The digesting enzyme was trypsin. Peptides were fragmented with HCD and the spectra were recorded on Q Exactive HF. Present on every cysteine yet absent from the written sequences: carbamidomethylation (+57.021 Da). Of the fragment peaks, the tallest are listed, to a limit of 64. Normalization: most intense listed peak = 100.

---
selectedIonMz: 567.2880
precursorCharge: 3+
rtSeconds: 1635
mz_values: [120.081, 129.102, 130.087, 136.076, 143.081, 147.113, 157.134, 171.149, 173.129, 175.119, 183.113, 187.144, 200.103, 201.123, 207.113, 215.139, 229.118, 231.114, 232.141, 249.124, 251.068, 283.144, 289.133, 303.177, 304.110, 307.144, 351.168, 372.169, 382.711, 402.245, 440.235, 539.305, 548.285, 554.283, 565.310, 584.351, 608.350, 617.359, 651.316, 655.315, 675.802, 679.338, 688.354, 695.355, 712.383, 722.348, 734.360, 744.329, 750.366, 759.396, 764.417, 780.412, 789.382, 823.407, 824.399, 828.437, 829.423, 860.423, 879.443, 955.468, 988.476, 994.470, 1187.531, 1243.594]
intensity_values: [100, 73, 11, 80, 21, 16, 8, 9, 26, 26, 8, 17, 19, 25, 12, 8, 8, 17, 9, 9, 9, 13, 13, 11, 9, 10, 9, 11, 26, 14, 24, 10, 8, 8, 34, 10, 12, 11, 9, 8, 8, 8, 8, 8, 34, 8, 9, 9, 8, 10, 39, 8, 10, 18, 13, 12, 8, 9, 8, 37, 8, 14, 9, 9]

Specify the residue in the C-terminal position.
Arginine, i.e. R.

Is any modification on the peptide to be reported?
None to report.

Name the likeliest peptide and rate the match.
LSSGFTLDDPQVHAGR
Confidence in the match: 99%

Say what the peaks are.
120.081 Imm-F; 173.129 a_2; 175.119 y_1; 183.113 b_2-H2O; 201.123 b_2; 232.141 y_2; 303.177 y_3; 382.711 y_7(2+); 440.235 y_4; 539.305 y_5; 554.283 y_10(2+); 750.366 y_14(2+); 764.417 y_7; 879.443 y_8; 994.470 y_9; 1243.594 b_12-NH3

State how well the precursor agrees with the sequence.
Theoretical m/z 567.2848; mass error +5.7 ppm.

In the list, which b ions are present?
b2.

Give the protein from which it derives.
Histidine kinase/HSP90-like ATPase domain-containing protein (pdam_00020440, A0A3M6UM75, Pocillopora damicornis), residues 670 to 685 (shared; other genes: 1).